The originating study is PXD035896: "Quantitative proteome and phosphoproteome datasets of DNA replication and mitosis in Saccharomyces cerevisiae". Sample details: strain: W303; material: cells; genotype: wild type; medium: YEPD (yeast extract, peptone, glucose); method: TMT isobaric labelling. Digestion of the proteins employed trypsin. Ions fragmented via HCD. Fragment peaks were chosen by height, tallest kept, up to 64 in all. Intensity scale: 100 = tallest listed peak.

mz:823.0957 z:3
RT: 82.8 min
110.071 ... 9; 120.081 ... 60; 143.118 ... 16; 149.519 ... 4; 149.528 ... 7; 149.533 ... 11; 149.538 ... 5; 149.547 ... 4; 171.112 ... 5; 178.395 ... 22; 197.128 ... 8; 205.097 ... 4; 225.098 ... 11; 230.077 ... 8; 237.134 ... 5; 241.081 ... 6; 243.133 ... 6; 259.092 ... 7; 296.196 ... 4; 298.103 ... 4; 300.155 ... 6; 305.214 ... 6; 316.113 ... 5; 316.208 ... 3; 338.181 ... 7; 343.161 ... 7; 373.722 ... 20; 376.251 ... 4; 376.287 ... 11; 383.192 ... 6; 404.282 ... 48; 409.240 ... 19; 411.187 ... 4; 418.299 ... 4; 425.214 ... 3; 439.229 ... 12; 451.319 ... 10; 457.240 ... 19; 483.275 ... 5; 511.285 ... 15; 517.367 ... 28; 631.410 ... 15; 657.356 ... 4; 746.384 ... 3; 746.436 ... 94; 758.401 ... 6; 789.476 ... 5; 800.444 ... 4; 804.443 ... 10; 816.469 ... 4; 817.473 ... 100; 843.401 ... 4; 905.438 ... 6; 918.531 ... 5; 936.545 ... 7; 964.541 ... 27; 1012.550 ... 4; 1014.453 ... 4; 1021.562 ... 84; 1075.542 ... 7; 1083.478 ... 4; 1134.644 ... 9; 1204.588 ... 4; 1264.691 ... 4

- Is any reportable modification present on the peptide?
  Yes. On the peptide: a TMTpro tag on the N-terminus and oxidation on M13.

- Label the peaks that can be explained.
  y4: 457.240
y6: 657.356
y7: 758.401
y8: 905.438
y10: 1075.542
y11: 1204.588
b1: 404.282
b2: 517.367
b3: 631.410
b4: 746.436
b5: 817.473
b6: 964.541
b7: 1021.562
b8: 1134.644
y4-H2O: 439.229
b5-NH3: 800.444
a1: 376.287
a5: 789.476
a6: 936.545
internal-GI-CO: 143.118
internal-GI: 171.112
internal-FG: 205.097
internal-HS: 225.098
internal-ND: 230.077
internal-VH: 237.134
internal-EE-H2O: 241.081
internal-IE: 243.133
internal-EE: 259.092
internal-EEG-H2O: 298.103
internal-GIE: 300.155
internal-EEG: 316.113
internal-TVH: 338.181
internal-IND: 343.161
internal-TVHS: 425.214
H immonium: 110.071
F immonium: 120.081
tag ion: 305.214

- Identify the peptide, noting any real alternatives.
  [TMTpro]-VINDAFGIEEGLM[Oxidation]TTVHSLT, 0.99

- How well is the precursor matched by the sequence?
  The calculated m/z comes out at 823.0952, for an error of +0.6 ppm.